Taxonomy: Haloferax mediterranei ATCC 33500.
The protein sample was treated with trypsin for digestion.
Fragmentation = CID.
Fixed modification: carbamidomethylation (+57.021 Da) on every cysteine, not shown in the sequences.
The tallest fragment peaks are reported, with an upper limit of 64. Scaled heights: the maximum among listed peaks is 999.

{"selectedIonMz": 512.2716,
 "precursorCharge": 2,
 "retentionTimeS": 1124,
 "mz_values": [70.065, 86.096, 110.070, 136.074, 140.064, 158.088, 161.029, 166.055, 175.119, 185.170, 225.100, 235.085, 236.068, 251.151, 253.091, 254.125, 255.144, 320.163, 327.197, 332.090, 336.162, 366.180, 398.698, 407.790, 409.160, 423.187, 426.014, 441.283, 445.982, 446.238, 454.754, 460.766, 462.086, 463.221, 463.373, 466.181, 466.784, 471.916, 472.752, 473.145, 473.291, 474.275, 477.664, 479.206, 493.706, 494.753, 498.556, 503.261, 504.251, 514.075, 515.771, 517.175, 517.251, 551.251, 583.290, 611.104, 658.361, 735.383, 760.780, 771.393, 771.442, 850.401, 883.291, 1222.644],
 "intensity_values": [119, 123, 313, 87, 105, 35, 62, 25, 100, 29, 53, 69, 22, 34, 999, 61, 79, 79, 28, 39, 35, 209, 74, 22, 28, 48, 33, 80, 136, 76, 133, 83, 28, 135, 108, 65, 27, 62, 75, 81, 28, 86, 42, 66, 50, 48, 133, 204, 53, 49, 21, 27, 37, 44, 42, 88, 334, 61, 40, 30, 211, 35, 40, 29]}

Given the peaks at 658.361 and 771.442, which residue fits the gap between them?
The match is leucine or isoleucine (L/I): gap 113.081, residue mass 113.084.

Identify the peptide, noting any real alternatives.
DHLGQAINR [0.99]

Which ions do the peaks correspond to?
175.119 y1, 473.291 y4, 658.361 y6, 771.442 y7, 454.754 y8²⁺, 253.091 b2, 366.180 b3, 551.251 b5, 735.383 b7, 446.238 y8-NH3²⁺, 235.085 b2-H2O, 225.100 a2, 503.261 parent-H2O²⁺, 251.151 HL internal, 86.096 L/I immonium, 110.070 H immonium

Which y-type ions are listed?
y1, y4, y6, y7 and y8.